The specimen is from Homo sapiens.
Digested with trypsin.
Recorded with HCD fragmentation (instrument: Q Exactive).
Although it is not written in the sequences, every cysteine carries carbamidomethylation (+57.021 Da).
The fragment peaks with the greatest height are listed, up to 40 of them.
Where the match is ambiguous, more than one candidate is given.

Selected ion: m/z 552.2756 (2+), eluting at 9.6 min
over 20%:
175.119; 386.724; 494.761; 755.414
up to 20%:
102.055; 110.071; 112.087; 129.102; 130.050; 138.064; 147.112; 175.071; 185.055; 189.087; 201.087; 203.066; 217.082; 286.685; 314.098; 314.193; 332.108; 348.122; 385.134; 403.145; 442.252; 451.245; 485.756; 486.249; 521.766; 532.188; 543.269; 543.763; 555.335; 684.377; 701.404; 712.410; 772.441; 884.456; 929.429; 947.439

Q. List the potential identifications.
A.
#1 DSEAELQRR (confidence 99%)

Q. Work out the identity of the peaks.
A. 494.761: y8^2 | 386.724: y6^2 | 755.414: y6-NH3 | 175.119: y1 | 543.763: prec-NH3^2 | 684.377: y5-NH3 | 543.269: prec-H2O^2 | 555.335: y4-NH3 | 314.098: b3-H2O | 286.685: y4^2 | 102.055: E immonium | 442.252: y3-NH3 | 175.071: a2 | 203.066: b2 | 332.108: b3 | 929.429: b8 | 884.456: y7-NH3 | 112.087: R-NH3 immonium | 451.245: y7^2 | 185.055: b2-H2O | 217.082: int SE | 403.145: b4 | 201.087: int EA | 532.188: b5 | 314.193: y2-NH3 | 189.087: int SE-CO | 485.756: y8-H2O^2 | 772.441: y6 | 385.134: b4-H2O | 486.249: y8-NH3^2 | 701.404: y5

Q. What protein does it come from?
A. Septin-7 (SEPTIN7, Q16181), residues 374 to 382.

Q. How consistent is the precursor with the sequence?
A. 0.0 ppm, based on a calculated m/z of 552.2756.

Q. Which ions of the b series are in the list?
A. b2, b3, b4, b5 and b8.

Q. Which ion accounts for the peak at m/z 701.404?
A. The ion y5 gives the peak at m/z 701.404; it corresponds to the last 5 residues (ELQRR), charge 1+.